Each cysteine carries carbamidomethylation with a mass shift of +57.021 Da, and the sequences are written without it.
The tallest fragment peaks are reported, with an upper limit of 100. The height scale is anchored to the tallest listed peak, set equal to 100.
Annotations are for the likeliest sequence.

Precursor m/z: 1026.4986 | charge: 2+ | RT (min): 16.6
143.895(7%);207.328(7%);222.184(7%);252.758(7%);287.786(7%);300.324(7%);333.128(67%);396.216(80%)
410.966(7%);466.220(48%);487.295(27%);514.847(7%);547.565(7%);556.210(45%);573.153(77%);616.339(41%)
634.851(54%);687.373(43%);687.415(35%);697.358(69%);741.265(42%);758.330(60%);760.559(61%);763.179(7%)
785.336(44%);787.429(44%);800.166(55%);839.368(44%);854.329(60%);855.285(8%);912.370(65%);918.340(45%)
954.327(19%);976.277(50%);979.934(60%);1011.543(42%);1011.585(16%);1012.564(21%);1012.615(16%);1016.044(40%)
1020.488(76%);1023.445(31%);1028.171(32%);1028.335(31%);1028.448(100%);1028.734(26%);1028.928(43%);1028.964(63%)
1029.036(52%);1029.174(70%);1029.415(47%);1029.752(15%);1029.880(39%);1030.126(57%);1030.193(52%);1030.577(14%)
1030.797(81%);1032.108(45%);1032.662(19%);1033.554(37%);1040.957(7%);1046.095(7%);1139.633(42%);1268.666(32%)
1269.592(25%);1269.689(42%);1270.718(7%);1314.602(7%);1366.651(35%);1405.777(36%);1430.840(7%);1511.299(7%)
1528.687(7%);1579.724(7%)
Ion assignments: {"y4": 487.295, "y5": 616.339, "y6": 687.373, "y9": 1011.543, "y10": 1139.633, "y11": 1268.666, "y11++": 634.851, "y12": 1405.777, "b9-H2O": 1023.445}
First choice: AMEVESHEKPQVAEALQR
Match confidence: 0.90
Alternatives: none close
Mods: none; Molecular formula: C86H142N26O30S; Calculated monoisotopic mass: 2051.0106 Da; Precursor neutral mass: 2050.983 Da

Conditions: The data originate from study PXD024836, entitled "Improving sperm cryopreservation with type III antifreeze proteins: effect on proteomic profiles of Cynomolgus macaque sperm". The sample: organism: Macaca fascicularis; material: sperm. Proteins were cut into peptides with trypsin. The measurements were made on timsTOF Pro.